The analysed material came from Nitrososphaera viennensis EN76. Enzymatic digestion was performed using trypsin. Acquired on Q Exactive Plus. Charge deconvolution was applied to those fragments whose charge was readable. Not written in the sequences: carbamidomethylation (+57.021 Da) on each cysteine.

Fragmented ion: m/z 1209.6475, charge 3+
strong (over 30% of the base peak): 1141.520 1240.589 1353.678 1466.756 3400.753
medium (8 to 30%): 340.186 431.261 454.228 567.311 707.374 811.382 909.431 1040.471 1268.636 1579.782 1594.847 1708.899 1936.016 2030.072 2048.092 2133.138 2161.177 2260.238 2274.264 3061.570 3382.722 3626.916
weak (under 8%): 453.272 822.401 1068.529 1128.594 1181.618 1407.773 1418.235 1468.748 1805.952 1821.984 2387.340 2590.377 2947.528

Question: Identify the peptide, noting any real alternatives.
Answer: LLPELNLEDEKLSPDVLNKLIVTMSDFENAVK (confidence 0.99)

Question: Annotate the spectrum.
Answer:
m/z 3400.75: y30
m/z 1240.59: y11
m/z 1353.68: y12
m/z 1141.52: y10
m/z 1466.76: y13
m/z 2161.18: b19
m/z 1040.47: y9
m/z 1594.85: y14
m/z 3626.92: precursor
m/z 340.19: internal-LPE
m/z 3061.57: y27
m/z 1708.90: y15
m/z 909.43: y8
m/z 707.37: y6
m/z 2133.14: y19
m/z 454.23: internal-PELN
m/z 567.31: internal-PELNL
m/z 3382.72: y30-H2O
m/z 2274.26: b20
m/z 431.26: y4
m/z 2590.38: y23
m/z 2947.53: y26
m/z 453.27: b4
m/z 1805.95: b16
m/z 1407.77: b12
m/z 2387.34: b21
m/z 822.40: y7
m/z 1821.98: y16

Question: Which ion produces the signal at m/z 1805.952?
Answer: Assignment for m/z 1805.952: b16, i.e. the first 16 residues (LLPELNLEDEKLSPDV), charge 1+.

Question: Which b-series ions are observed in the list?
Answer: b4, b12, b16, b19, b20 and b21.

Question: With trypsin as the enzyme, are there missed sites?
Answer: 2, after K11 and K19.

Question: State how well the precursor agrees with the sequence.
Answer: From the calculated m/z, 1209.6461, an error of +1.2 ppm follows.